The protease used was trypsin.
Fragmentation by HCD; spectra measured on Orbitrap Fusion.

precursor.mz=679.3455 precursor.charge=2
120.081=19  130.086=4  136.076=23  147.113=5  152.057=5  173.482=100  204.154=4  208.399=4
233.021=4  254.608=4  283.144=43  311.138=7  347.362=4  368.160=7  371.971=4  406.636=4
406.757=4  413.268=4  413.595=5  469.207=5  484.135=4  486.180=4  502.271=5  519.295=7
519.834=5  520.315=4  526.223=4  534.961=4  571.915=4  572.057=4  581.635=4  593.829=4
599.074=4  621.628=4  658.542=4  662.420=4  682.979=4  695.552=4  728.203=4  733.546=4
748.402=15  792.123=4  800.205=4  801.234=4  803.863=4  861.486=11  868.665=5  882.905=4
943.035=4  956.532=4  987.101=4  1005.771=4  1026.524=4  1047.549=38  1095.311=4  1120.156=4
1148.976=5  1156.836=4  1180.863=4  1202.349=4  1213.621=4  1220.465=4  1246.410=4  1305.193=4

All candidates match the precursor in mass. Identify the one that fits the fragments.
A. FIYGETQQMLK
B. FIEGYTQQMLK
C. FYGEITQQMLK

Chosen: C (FYGEITQQMLK). Matched b and y ions: 3 for A, 3 for B and 7 for C.

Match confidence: 99%
Annotated peaks: 120.081 imm(F), 130.086 y1-NH3, 136.076 imm(Y), 147.113 y1, 283.144 a2, 311.138 b2, 368.160 b3, 502.271 y4-NH3, 519.295 y4, 748.402 y6, 861.486 y7, 1047.549 y9